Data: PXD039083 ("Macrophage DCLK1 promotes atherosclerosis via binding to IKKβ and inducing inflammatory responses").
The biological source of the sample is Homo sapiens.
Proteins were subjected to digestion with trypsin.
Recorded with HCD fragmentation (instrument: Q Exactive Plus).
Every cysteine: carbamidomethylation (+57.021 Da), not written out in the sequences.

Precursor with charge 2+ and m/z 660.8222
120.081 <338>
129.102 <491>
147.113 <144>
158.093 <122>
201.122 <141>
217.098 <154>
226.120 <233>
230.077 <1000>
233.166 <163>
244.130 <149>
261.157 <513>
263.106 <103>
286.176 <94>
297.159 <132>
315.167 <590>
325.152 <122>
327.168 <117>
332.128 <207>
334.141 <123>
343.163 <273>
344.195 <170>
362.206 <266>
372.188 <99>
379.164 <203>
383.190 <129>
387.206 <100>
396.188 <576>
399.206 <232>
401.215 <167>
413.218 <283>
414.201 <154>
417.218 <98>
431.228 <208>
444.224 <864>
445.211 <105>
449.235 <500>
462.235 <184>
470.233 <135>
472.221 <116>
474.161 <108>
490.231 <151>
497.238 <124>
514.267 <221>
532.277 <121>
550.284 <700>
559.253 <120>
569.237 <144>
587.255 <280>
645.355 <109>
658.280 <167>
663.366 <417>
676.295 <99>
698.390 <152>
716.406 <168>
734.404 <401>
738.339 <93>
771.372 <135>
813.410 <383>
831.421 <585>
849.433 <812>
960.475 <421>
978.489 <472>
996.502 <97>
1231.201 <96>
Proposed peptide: GGDLFD[-18.0106]AITSTNK
Confidence: strong
Elemental formula: C57H89N15O21 | Intensity explained: 61% | Backbone bonds with an ion: 10 of 12 | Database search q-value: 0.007 | From protein: Serine/threonine-protein kinase DCLK1 (DCLK1, O15075) | Position in protein: 470-482 | Species: Homo sapiens
Peak assignments: 120.081 Imm-F; 129.102 y1-18; 147.113 y1; 230.077 b3; 244.130 y2-17; 261.157 y2; 286.176 int(AIT); 315.167 a4; 325.152 b4-18; 343.163 b4; 344.195 y3-18; 362.206 y3; 383.190 int(D[-18.0106]AIT); 431.228 y4-18; 449.235 y4; 462.235 a5; 472.221 b5-18; 490.231 b5; 532.277 y5-18; 550.284 y5; 559.253 a6; 569.237 b6-18; 587.255 b6; 645.355 y6-18; 658.280 b7; 663.366 y6; 716.406 y7-18; 734.404 y7; 771.372 b8; 813.410 y8-18; 831.421 y8; 960.475 y9-18; 978.489 y9